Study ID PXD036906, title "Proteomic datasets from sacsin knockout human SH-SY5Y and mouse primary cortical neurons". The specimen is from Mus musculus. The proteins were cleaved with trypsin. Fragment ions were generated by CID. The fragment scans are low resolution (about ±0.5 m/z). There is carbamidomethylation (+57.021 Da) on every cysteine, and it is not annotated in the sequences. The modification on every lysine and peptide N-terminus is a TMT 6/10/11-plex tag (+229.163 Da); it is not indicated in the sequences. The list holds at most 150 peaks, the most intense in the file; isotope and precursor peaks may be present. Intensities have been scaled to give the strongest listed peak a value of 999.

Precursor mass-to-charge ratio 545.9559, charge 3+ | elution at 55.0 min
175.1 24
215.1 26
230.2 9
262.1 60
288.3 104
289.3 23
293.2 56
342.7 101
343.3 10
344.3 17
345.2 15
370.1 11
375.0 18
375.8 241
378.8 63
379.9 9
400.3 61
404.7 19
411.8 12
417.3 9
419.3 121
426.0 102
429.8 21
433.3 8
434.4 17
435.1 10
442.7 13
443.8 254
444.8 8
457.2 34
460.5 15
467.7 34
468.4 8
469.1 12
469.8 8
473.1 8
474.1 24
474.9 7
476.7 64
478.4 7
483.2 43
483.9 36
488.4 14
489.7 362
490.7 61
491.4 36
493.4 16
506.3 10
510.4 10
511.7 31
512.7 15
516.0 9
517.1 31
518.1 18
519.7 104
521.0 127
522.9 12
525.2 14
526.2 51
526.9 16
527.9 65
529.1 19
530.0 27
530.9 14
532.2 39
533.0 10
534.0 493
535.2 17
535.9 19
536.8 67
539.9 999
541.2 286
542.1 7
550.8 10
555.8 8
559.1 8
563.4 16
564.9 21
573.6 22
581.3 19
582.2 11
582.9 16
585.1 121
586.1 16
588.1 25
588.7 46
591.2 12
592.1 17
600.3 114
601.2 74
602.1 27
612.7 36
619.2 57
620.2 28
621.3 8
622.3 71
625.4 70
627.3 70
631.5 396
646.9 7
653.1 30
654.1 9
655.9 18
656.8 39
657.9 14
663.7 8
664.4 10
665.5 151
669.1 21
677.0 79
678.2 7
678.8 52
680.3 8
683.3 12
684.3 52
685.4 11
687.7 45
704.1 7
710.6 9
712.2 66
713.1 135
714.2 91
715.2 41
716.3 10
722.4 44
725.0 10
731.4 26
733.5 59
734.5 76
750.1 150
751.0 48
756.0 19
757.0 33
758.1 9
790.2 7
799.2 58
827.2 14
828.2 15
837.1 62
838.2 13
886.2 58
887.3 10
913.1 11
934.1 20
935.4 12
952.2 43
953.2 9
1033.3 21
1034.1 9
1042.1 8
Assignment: NIQVDSPYDISR
Confidence in the match: 99%
Precursor error: -0.5 ppm
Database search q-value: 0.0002
Protein: Dolichyl-diphosphooligosaccharide--protein glycosyltransferase subunit 1 (Rpn1, Q91YQ5)
Residues: 381-392
Order not shown by the fragments: N1-I2, P7-D9
Peak annotations:
175.1	y1
262.1	y2
342.7	b4^2
375.8	y6^2
419.3	y7^2
443.8	b6^2
457.2	b2
476.7	y8^2
539.9	precursor-H2O^3
585.1	b3
586.1	b3 isotope
631.5	b9^2
684.3	b4
685.4	b4 isotope